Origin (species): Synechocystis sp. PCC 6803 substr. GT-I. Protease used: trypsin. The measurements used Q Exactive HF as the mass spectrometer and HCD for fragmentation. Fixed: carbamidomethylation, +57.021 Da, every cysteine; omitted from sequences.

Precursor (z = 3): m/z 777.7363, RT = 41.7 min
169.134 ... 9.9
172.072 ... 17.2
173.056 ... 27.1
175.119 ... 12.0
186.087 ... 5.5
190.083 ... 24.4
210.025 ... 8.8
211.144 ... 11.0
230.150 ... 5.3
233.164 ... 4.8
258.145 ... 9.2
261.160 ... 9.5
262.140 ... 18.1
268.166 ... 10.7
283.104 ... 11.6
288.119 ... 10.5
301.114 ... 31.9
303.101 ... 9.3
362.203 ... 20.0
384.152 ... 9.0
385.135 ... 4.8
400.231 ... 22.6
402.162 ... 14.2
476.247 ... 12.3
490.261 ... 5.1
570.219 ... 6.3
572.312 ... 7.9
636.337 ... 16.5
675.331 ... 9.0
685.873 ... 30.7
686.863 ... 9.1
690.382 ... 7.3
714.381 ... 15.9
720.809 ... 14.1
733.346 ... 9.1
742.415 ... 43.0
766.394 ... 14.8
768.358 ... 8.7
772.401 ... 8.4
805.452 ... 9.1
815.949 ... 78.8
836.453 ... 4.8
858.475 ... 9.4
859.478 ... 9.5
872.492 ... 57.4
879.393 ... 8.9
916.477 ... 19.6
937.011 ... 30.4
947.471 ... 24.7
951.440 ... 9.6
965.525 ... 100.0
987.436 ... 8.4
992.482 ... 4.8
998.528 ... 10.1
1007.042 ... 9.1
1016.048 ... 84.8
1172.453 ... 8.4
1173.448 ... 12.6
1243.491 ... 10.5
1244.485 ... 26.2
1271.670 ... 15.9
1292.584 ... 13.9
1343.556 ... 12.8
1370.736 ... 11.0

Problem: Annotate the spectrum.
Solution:
173.06	b2
186.09	int(GQ)
233.16	int(LF-CO)
258.15	y2-NH3
261.16	int(LF)
283.10	b3-H2O
288.12	int(TGE)
301.11	b3
362.20	y3
384.15	b4-H2O
385.14	b4-NH3
402.16	b4
490.26	y4
570.22	b6-H2O
572.31	y10^2
636.34	y11^2
685.87	y12^2
690.38	y6
742.42	y13^2
815.95	y14^2
872.49	y15^2
916.48	y8
937.01	y16^2
965.53	y17^2
1007.04	y18-H2O^2
1016.05	y18^2
1271.67	y11
1370.74	y12

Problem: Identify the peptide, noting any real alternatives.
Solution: DGQTGELFIVQARPETVQSQK
Match confidence: 99%

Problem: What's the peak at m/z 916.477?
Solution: That's y8 at m/z 916.477, in other words the last 8 residues (PETVQSQK), charge 1+.

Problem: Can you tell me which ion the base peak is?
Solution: The ion observed at m/z 965.525 is y17^2. It represents the last 17 residues (GELFIVQARPETVQSQK), charge 2+.

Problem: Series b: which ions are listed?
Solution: b2, b3 and b4.